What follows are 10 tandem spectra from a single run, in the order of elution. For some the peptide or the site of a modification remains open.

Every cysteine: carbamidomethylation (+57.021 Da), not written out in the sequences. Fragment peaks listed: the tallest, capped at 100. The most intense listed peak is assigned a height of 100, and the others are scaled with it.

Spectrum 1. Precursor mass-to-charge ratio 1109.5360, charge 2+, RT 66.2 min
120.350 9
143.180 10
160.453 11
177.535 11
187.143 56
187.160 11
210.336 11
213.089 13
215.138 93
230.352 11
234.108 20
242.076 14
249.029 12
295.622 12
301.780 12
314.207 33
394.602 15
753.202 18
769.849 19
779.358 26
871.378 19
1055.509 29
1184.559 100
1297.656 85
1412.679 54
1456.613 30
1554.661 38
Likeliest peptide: TIVFNTNHQELDGSETVVSGA, very likely, 90%
Formula: C94H148N26O36 | Mass error: +1.1 ppm | Residues whose order the peaks leave open: T1-I2, F4-E10, G13-V18, S19-A21
Explained peaks:
187.143  a2+
215.138  b2+
234.108  y3+
314.207  b3+
1184.559  b10+
1297.656  b11+
1412.679  b12+

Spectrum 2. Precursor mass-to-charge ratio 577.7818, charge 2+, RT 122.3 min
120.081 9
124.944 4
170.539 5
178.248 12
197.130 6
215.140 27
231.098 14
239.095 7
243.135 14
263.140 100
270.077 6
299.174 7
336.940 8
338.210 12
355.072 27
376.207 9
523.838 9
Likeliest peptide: ELLANFGM(+15.99)PF, toss-up, 55%
Explained peaks:
120.081  imm(F)
215.140  a2+
243.135  b2+
263.140  y2+
338.210  b3-H2O+

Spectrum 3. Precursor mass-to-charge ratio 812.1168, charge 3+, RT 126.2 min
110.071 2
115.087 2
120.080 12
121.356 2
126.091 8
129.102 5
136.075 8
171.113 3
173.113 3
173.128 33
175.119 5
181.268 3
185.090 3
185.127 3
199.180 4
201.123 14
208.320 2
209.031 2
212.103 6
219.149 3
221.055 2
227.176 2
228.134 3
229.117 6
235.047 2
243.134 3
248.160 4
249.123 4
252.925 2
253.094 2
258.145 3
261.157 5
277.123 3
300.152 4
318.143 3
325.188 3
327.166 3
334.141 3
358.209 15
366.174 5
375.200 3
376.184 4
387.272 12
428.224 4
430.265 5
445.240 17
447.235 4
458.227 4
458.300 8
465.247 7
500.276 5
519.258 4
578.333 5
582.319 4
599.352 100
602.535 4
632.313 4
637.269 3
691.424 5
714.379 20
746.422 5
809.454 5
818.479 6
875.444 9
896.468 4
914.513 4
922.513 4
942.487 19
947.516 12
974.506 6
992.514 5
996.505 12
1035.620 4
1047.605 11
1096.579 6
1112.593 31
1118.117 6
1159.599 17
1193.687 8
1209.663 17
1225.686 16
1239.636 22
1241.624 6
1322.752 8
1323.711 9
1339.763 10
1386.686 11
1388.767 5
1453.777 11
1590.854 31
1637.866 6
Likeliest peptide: SLGNFILVHDIIK(+42.01)EVDPDVLR, very likely, 90%
Formula: C111H180N28O33 | Mass error: +0.7 ppm | Residues whose order the peaks leave open: S1-L2, N4-F5, I6-V8, E14-V15, P17-D18, V19-L20
Explained peaks:
110.071  imm(H)
120.080  imm(F)
126.091  imm(K(ac)-NH3)
171.113  internal LG
173.128  a2+
175.119  y1+
199.180  internal IL-CO
201.123  b2+
227.176  internal IL
229.117  internal DI
253.094  internal HD
258.145  b3+
375.200  internal NFI
387.272  y3+
465.247  internal LVHD
519.258  b5+
582.319  y5-NH3+
599.352  y5+
714.379  y6+
942.487  y8+
1096.579  b10+
1112.593  y9+
1209.663  b11+
1225.686  y10+
1322.752  b12+
1453.777  y12+
1590.854  y13+

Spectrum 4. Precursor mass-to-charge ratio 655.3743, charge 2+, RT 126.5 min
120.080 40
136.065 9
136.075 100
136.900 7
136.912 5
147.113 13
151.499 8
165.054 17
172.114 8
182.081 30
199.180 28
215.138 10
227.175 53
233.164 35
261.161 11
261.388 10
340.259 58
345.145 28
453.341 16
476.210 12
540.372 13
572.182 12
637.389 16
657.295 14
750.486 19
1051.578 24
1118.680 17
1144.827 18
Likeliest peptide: LLIILSPSGAYY, near certain, 99%
Formula: C64H100N12O17 | Mass error: +0.8 ppm | Residues whose order the peaks leave open: L5-S6, P7-A10
Explained peaks:
136.075  imm(Y)
182.081  y1+
199.180  a2+
227.175  b2+
340.259  b3+
345.145  y2+
453.341  b4+
476.210  internal PSGAY
657.295  y6+

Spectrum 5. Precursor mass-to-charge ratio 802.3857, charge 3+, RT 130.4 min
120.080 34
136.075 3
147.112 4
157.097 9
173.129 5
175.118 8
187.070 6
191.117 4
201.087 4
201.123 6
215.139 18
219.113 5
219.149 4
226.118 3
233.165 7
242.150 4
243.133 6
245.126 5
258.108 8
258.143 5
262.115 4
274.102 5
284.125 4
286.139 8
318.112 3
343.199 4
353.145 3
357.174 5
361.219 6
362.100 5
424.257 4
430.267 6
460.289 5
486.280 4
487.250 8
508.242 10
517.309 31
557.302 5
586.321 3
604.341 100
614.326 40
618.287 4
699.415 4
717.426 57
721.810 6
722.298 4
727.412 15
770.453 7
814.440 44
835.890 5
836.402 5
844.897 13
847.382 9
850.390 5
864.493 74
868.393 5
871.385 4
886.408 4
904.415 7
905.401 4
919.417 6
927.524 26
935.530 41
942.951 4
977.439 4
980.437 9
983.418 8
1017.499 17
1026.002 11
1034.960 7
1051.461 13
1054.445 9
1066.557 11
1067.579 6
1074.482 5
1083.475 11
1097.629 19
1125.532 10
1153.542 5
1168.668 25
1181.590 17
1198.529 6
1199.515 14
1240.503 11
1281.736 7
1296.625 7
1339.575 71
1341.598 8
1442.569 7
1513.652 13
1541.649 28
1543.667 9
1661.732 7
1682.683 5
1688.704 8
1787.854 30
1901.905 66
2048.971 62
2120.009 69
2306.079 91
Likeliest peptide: VGEAFNVQLEDDMAFLSGVVSR + a sodium ion in place of a proton (+21.982 Da) (site open), very likely, 90%
Explained peaks:
120.080  imm(F)
157.097  b2+
173.129  internal LS-CO
175.118  y1+
187.070  internal GE
191.117  internal AF-CO
201.087  internal EA
201.123  internal LS
219.113  internal AF
242.150  internal QL
245.126  y2-NH3+
258.108  internal GEA
258.143  a3+
286.139  b3+
318.112  internal DMA
343.199  internal SGVV
357.174  b4+
361.219  y3+
362.100  internal DDM
460.289  y4+
517.309  y5+
604.341  y6+
618.287  b6+
699.415  y7-H2O+
717.426  y7+
835.890  y15-H2O++
844.897  y15++
864.493  y8+
935.530  y9+
942.951  y17-NH3++
1066.557  y10+
1153.542  y21++
1181.590  y11+
1296.625  y12+
1339.575  b12+
1513.652  a14+
1541.649  b14+
1688.704  b15+
1787.854  y16+
1901.905  y17+
2048.971  y18+
2120.009  y19+
2306.079  y21+

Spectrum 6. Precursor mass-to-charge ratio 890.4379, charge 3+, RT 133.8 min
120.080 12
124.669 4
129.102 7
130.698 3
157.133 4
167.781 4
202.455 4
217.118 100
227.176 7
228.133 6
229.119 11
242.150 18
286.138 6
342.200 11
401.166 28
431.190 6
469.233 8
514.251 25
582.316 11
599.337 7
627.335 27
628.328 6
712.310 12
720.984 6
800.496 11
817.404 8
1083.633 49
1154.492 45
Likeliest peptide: GDLDLIILNFANPDMVGHSGMLEPT, toss-up, 60%
Explained peaks:
120.080  imm(F)
217.118  y2+
227.176  internal LI
228.133  internal LN
229.119  internal DL
286.138  b3+
342.200  internal LDL
401.166  b4+
514.251  b5+
599.337  a6+
627.335  b6+

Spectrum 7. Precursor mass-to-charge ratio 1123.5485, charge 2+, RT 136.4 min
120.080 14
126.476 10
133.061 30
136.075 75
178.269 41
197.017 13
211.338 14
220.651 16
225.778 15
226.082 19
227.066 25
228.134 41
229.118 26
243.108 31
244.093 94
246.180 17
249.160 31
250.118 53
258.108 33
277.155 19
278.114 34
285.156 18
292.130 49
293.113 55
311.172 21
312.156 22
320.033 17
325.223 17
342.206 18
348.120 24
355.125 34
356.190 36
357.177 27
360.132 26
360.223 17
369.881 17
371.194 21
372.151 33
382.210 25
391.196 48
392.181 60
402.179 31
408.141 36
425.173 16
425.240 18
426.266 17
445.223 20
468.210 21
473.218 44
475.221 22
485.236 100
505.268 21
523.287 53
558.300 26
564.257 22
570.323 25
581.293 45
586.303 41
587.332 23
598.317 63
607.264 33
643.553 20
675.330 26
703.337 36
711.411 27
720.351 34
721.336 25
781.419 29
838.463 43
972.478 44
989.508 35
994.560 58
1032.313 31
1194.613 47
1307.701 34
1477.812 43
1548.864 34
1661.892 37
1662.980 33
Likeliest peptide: LNQEIIDYIDTLNYIDQY, very likely, 90%
Formula: C102H152N22O35 | Mass error: +1.5 ppm | Residues whose order the peaks leave open: L1-N2, D7-Y8, I9-I15, D16-Y18
Explained peaks:
136.075  imm(Y)
228.134  b2+
292.130  y2-H2O+
293.113  y2-NH3+
356.190  b3+
357.177  internal IDQ
371.194  internal QEI
372.151  internal NQE
391.196  internal LNY
392.181  internal IDY
408.141  y3-NH3+
425.173  y3+
468.210  b4-NH3+
485.236  b4+
505.268  internal IIDY
570.323  a5+
581.293  b5-NH3+
598.317  b5+
711.411  b6+
972.478  b8-NH3+
989.508  b8+

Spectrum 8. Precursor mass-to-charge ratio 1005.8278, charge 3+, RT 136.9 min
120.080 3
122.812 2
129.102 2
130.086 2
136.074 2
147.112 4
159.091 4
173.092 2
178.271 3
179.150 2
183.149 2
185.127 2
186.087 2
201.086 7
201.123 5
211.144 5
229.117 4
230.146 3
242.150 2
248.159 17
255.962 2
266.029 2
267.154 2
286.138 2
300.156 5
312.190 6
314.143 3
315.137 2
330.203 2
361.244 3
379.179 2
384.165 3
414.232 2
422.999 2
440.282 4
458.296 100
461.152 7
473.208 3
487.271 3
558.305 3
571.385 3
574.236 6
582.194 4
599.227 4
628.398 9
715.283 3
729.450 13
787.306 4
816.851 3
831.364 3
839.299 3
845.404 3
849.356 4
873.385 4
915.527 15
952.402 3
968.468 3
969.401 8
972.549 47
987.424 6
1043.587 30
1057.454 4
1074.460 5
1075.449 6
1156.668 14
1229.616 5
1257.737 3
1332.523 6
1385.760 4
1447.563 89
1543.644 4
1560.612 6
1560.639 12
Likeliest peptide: NAQN(-17.03)GMSTSLSEEDIAEVIAGWTGIPLTK, likely, 65%
Explained peaks:
129.102  y1-H2O+
130.086  y1-NH3+
147.112  y1+
159.091  imm(W)
173.092  internal AE-CO
183.149  internal IP-CO
185.127  internal IA
186.087  b2+
201.086  internal AE
201.123  internal SL
211.144  internal IP
229.117  internal DI
230.146  y2-H2O+
242.150  internal IAG
248.159  y2+
300.156  internal DIA
312.190  internal PLT
314.143  b3+
361.244  y3+
440.282  y4-H2O+
458.296  y4+
461.152  internal SEED
571.385  y5+
582.194  b6-NH3+
599.227  b6+
628.398  y6+
729.450  y7+
787.306  b8+
915.527  y8+
969.401  b10-H2O+
972.549  y9+
987.424  b10+
1043.587  y10+
1074.460  b11+
1156.668  y11+
1332.523  b13+
1447.563  b14+
1560.639  b15+

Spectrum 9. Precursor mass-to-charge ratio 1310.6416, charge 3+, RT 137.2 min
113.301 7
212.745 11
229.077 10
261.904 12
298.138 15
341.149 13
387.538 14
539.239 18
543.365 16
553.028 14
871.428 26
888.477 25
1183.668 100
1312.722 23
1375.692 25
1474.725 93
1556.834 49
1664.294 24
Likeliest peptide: GN(-17.03)DVLGILCHVDVVPAGDGWDSNPFEPVVTEDAIIAR, long shot, 35%
Explained peaks:
341.149  internal PAGD
539.239  b6+
543.365  y5+
888.477  y8+
1183.668  y11+
1312.722  y12+
1375.692  b13+
1474.725  b14+
1556.834  y14+

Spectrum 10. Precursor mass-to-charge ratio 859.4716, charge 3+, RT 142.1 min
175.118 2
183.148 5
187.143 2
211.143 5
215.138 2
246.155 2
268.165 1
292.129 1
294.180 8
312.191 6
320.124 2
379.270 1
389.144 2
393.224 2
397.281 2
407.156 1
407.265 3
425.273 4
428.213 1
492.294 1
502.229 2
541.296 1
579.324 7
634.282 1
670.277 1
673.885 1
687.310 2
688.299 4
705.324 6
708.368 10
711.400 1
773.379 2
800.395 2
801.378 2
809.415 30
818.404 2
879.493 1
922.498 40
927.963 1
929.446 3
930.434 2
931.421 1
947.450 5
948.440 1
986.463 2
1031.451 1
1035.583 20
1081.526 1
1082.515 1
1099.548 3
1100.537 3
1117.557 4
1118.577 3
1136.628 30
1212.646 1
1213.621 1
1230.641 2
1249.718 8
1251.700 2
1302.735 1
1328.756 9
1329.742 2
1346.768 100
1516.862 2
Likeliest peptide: W(+31.99)TSINALELGIPLTIITESVFAR, very likely, 90%
Formula: C118H190N28O36 | Mass error: +1.2 ppm | Residues whose order the peaks leave open: W1-T2, I4-N5
Explained peaks:
175.118  y1+
183.148  internal IP-CO
187.143  internal LT-CO
211.143  internal IP
215.138  internal LT
246.155  y2+
268.165  internal GIP
292.129  a2+
294.180  internal PLT-H2O
312.191  internal PLT
320.124  b2+
389.144  b3-H2O+
393.224  y3+
407.156  b3+
425.273  internal IPLT
428.213  internal NALE
492.294  y4+
502.229  b4-H2O+
579.324  y5+
634.282  b5+
673.885  y12++
687.310  b6-H2O+
688.299  b6-NH3+
705.324  b6+
708.368  y6+
800.395  b7-H2O+
801.378  b7-NH3+
809.415  y7+
818.404  b7+
922.498  y8+
929.446  b8-H2O+
947.450  b8+
1035.583  y9+
1099.548  b10-H2O+
1100.537  b10-NH3+
1117.557  b10+
1136.628  y10+
1213.621  b11-NH3+
1230.641  b11+
1249.718  y11+
1328.756  y12-H2O+
1329.742  y12-NH3+
1346.768  y12+
1516.862  y14+

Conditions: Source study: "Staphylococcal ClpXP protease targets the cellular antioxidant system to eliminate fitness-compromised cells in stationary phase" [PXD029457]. The sample derives from Staphylococcus aureus. Peptides were generated by digestion with trypsin. The data come from Orbitrap Fusion Lumos.